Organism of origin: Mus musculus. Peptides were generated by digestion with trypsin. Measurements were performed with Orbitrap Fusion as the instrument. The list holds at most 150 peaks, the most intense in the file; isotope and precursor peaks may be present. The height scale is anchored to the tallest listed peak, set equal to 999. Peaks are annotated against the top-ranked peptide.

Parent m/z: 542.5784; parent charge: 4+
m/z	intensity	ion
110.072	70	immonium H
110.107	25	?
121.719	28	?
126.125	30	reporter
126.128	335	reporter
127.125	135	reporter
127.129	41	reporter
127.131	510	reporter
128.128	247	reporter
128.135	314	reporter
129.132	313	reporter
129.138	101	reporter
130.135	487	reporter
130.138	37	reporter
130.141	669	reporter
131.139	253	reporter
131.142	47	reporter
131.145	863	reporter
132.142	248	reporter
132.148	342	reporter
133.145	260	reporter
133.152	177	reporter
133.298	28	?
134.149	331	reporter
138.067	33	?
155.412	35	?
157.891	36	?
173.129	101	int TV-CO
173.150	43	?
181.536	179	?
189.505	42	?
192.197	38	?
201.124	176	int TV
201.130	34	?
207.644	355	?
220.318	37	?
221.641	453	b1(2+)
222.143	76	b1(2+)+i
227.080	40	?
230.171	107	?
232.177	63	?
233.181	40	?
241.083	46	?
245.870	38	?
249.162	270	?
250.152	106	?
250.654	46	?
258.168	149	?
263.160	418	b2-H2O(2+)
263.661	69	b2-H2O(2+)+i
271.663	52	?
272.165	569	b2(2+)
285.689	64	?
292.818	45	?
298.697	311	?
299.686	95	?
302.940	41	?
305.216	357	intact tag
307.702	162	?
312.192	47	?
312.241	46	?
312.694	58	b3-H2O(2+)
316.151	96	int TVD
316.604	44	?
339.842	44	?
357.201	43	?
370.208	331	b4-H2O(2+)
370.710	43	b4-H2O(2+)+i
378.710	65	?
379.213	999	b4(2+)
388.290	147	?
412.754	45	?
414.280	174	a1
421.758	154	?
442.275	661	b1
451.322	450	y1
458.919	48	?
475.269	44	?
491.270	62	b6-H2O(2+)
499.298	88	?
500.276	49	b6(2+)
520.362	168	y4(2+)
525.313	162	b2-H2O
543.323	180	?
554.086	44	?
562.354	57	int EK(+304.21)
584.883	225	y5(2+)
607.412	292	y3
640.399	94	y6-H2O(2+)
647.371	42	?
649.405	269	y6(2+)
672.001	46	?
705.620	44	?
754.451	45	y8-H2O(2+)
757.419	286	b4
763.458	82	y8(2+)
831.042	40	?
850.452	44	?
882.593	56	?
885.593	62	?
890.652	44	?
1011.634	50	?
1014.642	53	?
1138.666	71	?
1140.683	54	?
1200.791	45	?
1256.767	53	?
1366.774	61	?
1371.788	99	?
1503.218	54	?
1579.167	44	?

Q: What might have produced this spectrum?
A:
1) (+304.21)-HTVDIEEK(+304.21)GVK(+304.21), probability 99%

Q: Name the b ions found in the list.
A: b1, b2, b4 and b6.

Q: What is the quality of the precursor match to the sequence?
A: From the calculated m/z, 542.5780, an error of +0.7 ppm follows.